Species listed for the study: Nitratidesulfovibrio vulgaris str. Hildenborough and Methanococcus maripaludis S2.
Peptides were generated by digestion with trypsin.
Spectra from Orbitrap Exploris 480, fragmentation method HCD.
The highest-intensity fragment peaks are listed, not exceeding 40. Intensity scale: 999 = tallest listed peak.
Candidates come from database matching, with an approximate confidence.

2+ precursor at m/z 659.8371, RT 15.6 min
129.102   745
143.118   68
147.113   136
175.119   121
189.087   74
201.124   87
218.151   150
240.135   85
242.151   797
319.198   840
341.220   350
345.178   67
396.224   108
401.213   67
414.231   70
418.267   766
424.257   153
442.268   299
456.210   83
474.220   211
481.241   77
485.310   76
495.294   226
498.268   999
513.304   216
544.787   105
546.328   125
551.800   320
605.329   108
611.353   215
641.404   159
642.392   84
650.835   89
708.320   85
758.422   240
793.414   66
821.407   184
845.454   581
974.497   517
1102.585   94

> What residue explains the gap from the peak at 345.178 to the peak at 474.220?
gap=129.042; residue=glutamate (E); residue mass=129.043

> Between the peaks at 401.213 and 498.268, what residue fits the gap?
Subtraction gives 97.055, which matches the residue mass of proline (P) (97.053).

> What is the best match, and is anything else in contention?
SEKESFIPPER
Certainty: 99%

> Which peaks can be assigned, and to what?
y(1) +R 175.119, y(3) +PE 401.213, y(4) +P 498.268, y(5) +I 611.353, y(6) +F 758.422, y(7) +S 845.454, y(8) +E 974.497, y(9) +K 1102.585, y(9)^2+ 551.800, b(3) +SEK 345.178, b(4) +E 474.220, b(6) +SF 708.320, b(7) +I 821.407, y(4)-17 481.241, b(4)-18 456.210, a(2) 189.087, a(7) 793.414, parent-18^2+ 650.835

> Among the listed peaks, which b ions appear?
b3, b4, b6 and b7.